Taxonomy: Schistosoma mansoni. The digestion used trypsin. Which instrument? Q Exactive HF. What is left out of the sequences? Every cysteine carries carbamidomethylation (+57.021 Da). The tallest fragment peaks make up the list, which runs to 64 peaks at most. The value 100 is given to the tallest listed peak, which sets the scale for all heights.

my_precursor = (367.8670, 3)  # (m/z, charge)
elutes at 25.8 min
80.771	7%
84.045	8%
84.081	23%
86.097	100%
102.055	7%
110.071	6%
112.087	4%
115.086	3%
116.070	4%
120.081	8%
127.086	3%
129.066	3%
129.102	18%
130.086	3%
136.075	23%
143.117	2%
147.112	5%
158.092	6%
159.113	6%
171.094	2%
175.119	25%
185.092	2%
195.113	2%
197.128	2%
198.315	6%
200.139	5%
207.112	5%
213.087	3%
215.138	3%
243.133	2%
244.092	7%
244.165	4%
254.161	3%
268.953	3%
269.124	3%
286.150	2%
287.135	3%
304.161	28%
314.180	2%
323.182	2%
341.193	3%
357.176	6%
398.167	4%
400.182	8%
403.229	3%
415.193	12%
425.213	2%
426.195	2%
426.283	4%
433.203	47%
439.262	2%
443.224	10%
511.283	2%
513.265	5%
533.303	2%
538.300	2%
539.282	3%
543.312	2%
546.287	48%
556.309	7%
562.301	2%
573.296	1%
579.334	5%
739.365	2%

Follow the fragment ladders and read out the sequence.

Given a precursor m/z of 367.8670 and a charge of 3+, the neutral mass equals 1100.579 Da.

y ions, from the C-terminus, starting at water plus a proton (19.018):
y1 175.119: +156.101 = R
y2 304.161: +129.042 = E
y3 433.203: +129.042 = E
y4 546.287: +113.084 = L/I
Between the last y ion and the whole peptide (MH+): 555.30 = residues left unassigned

From a start of one proton (1.007), the b ions read from the N-terminal end:
b2 200.139: +199.132 = a gap (could be A + K, in either order)
b3 314.180: +114.041 = N
b4 443.224: +129.044 = E
b5 556.309: +113.085 = L/I

What the steps support is [gap 199.132]NELLEER; they leave the rest open. Read L as L or I.

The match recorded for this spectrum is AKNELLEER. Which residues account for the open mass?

199.132 Da is AK, whose residues add up to 199.132.
Whole peptide: calculated 1100.583 Da, measured 1100.579.

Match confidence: 0.99
Fragment assignments:
- y1, 175.119
- y2, 304.161
- y3, 433.203
- y4, 546.287
- b2, 200.139
- b3, 314.180
- b4, 443.224
- b5, 556.309
- y1-NH3, 158.092
- y2-H2O, 286.150
- y2-NH3, 287.135
- y3-H2O, 415.193
- b4-H2O, 425.213
- b4-NH3, 426.195
- b5-H2O, 538.300
- b5-NH3, 539.282
- internal EL-CO, 215.138
- internal EL, 243.133
- internal NE, 244.092
- internal NEL, 357.176
- immonium E-H2O, 84.045
- immonium K-NH3, 84.081
- immonium L/I, 86.097
- immonium E, 102.055
- immonium R-NH3, 112.087